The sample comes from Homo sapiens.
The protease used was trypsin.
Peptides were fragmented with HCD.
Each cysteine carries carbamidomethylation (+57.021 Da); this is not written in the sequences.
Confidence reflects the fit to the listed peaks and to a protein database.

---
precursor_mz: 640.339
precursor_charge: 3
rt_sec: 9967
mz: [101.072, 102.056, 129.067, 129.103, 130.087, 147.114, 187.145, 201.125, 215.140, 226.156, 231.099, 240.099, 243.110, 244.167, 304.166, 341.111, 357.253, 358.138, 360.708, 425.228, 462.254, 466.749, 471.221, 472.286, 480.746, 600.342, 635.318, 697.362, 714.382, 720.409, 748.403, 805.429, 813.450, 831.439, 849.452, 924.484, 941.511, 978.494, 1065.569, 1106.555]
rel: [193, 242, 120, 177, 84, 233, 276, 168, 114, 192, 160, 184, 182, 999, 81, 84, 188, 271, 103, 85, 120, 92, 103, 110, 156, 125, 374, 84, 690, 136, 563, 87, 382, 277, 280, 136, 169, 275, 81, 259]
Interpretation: DIRSYLTEQVNQDLPK - 99%
Molecular formula: C83H135N23O29; Calculated mass: 1917.9796 Da; Explained intensity: 89%; Cleavages seen: 10 of 15; Source protein: Phosphoenolpyruvate carboxykinase [GTP], mitochondrial (PCK2, Q16822); Protein's organism: Homo sapiens; Observed mass: 1917.995 Da; Residues the ladder does not order: D1-Y5, Q12-D13
Interpreted peaks: 147.114 (y1+) | 244.167 (y2+) | 357.253 (y3+) | 600.342 (y5+) | 714.382 (y6+) | 813.450 (y7+) | 941.511 (y8+) | 635.318 (b5+) | 748.403 (b6+) | 849.452 (b7+) | 425.228 (b7++) | 978.494 (b8+) | 1106.555 (b9+) | 129.103 (y1-H2O+) | 130.087 (y1-NH3+) | 226.156 (y2-H2O+) | 697.362 (y6-NH3+) | 924.484 (y8-NH3+) | 462.254 (y8-H2O++) | 831.439 (b7-H2O+) | 480.746 (b8-H2O++) | 201.125 (a2+) | 720.409 (a6+) | 187.145 (int LT-CO) | 215.140 (int LT) | 231.099 (int TE) | 243.110 (int NQ) | 358.138 (int NQD) | 471.221 (int EQVN) | 101.072 (immonium Q) | 102.056 (immonium E)